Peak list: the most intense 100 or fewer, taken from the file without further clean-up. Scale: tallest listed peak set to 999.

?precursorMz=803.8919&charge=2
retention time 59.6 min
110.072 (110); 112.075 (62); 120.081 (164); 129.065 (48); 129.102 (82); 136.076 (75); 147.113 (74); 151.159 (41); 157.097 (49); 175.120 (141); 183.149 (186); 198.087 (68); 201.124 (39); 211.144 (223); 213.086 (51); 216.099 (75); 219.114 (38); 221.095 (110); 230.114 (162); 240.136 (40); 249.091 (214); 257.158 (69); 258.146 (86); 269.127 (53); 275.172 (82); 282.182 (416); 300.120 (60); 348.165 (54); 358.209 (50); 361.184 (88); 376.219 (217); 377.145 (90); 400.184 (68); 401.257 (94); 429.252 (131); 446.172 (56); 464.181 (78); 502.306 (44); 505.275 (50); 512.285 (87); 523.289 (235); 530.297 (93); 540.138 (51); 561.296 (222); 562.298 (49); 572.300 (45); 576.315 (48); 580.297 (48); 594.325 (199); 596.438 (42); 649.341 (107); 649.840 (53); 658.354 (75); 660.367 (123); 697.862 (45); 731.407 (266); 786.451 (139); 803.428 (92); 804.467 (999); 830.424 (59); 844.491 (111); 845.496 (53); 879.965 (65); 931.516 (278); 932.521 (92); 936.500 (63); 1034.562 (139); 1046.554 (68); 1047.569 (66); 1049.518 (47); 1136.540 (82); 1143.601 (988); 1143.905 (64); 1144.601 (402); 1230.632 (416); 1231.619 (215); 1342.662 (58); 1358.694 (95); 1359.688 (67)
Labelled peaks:
y1 +R: 175.120
y3 +GE: 361.184
y5 +SL: 561.296
y6 +V: 660.367
y7 +A: 731.407
y8 +L: 844.491
y9 +S: 931.516
y10 +D: 1046.554
y11 +P: 1143.601
y11(2+): 572.300
y12 +S: 1230.632
y13 +Q: 1358.694
b2 +M(+15.99)T: 249.091
b3 +Q: 377.145
b4 +S: 464.181
b4-CH4SO: 400.184
b4-H2O: 446.172
a2: 221.095
QS-H2O internal: 198.087
SL internal: 201.124
PD internal: 213.086
QS internal: 216.099
TQ internal: 230.114
AVS-H2O internal: 240.136
AVS internal: 258.146
SPD internal: 300.120
y5+i: 562.298
y8+i: 845.496
y9+i: 932.521
y11+i: 1144.601
y13+i: 1359.688
Candidate: M(+15.99)TQSPDSLAVSLGER
Confidence: secure
Chemical formula: C65H111N19O26S; Monoisotopic mass: 1605.7668 Da; Bond coverage: 11 of 14; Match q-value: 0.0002; From protein: Immunoglobulin kappa variable 4-1 (IGKV4-1, P06312); Residues: 24-38; Peptide ends: one end was not made by the enzyme; Order taken from the database: M1-T2, S11-L12, G13-E14

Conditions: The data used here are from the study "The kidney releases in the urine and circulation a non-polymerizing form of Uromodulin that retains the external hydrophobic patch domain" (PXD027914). Species: Homo sapiens. The sample: material: urine; method: Orbitrap Exploris 480, FAIMS 3 compensation voltages, 180 min gradient. Proteins were proteolysed with trypsin. The method of fragmentation was HCD.